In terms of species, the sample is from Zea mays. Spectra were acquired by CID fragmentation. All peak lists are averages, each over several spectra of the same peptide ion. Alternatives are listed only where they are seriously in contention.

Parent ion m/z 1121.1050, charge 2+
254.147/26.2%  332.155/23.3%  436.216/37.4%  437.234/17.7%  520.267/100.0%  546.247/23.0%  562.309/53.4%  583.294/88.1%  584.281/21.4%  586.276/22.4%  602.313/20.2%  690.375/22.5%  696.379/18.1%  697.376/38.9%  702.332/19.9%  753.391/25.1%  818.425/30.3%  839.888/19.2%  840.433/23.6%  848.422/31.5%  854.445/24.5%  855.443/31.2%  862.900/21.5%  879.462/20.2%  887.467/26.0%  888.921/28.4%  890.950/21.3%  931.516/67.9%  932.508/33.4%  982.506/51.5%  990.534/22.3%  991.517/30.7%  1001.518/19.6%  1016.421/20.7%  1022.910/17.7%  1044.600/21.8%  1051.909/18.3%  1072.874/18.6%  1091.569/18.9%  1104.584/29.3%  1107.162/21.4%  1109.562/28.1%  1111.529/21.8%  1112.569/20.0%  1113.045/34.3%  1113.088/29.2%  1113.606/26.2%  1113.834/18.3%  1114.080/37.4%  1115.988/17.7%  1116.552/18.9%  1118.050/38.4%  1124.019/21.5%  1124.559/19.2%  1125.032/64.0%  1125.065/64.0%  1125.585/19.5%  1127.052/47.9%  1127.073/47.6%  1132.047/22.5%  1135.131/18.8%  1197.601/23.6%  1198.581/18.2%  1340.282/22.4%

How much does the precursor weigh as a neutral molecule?
2240.195 Da. Working: subtract the proton mass 1.00728 from the m/z, then multiply by 2.

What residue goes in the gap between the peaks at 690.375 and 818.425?
The residue mass of glutamine (Q) is 128.059, which matches the gap of 128.050.

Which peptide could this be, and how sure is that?
VYSLVQQILSQQTGLFFNR, 0.99

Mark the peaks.
m/z 332.155: b_3-18
m/z 436.216: y_3
m/z 562.309: b_5
m/z 583.294: y_4
m/z 690.375: b_6
m/z 696.379: y_5
m/z 753.391: y_6
m/z 818.425: b_7
m/z 840.433: y_14^2+
m/z 854.445: y_7
m/z 931.516: b_8
m/z 932.508: b_8 isotope
m/z 982.506: y_8
m/z 1044.600: b_9
m/z 1112.569: parent-17^2+
m/z 1113.088: parent-17^2+ isotope
m/z 1113.606: b_10-18
m/z 1197.601: y_10

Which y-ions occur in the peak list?
y3, y4, y5, y6, y7, y8, y10 and y14.

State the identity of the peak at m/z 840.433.
m/z 840.433, ion y_14^2+, the last 14 residues (QQILSQQTGLFFNR), charge 2+.

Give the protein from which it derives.
Retinoblastoma-related protein 3 (RBR3, Q3LXA7), residues 762 to 780.

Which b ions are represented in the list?
b5, b6, b7, b8 and b9.